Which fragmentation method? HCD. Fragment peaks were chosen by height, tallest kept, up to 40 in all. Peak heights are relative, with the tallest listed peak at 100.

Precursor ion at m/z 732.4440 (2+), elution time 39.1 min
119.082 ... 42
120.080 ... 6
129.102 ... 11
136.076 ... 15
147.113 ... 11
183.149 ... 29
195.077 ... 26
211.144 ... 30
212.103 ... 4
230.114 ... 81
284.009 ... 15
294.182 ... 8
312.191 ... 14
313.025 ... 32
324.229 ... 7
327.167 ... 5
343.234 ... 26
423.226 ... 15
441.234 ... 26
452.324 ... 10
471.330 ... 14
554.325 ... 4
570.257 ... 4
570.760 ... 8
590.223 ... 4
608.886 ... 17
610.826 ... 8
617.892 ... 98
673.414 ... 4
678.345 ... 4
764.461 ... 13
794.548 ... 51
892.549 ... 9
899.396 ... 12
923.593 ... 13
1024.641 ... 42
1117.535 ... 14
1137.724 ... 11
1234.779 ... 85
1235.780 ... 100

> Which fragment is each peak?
[(147.11, "y1 +K"), (343.23, "y3 +PV"), (471.33, "y4 +K"), (794.55, "y7 +PII"), (923.59, "y8 +E"), (1024.64, "y9 +T"), (1137.72, "y10 +L"), (1234.78, "y11 +P"), (617.89, "y11^2+"), (230.11, "b2 +TQ"), (327.17, "b3 +P"), (129.10, "y1-H2O"), (608.89, "y11-H2O^2+"), (673.41, "y12-NH3^2+"), (212.10, "b2-H2O"), (423.23, "b4-NH3"), (183.15, "internal-PL-CO"), (211.14, "internal-PL"), (294.18, "internal-PLT-H2O"), (312.19, "internal-PLT"), (324.23, "internal-PII"), (441.23, "internal-PLTE"), (452.32, "internal-PIIK"), (1235.78, "y11 M+1")]

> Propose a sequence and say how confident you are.
- TQPLTEPIIKPVK, probability 99%

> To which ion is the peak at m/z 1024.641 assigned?
The ion at m/z 1024.641 is y9, corresponding to the last 9 residues (TEPIIKPVK), charge 1+.

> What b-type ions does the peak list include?
b2 and b3.

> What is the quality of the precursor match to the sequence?
Since the calculated m/z is 732.4452, the error works out to -1.7 ppm.